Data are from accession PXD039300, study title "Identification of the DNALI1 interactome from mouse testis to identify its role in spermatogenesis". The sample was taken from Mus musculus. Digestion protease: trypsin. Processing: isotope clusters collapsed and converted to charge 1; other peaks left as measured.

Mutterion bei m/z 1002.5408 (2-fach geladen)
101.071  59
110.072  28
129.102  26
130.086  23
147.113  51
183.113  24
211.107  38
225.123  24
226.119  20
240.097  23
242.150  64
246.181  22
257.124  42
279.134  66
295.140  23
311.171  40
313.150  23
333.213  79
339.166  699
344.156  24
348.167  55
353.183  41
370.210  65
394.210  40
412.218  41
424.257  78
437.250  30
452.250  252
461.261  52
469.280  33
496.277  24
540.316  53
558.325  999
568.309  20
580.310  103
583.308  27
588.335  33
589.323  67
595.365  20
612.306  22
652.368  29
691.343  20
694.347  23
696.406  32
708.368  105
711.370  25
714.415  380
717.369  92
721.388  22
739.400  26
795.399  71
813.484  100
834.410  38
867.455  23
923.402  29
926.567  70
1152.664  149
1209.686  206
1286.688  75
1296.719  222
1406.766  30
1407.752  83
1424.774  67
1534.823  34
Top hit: QAYLQQSGAELVRPGASVK at M+2 (confidence 0.60)
Precursor neutral mass: 2003.067 Da (M+2 peak)
Ions assigned:
147.113  y1
246.181  y2
333.213  y3
558.325  y6
129.102  y1-H2O
130.086  y1-NH3
540.316  y6-H2O
101.071  a1
226.119  internal PGA
313.150  internal PGAS
344.156  internal QQS
370.210  internal LQQ
412.218  internal PGASV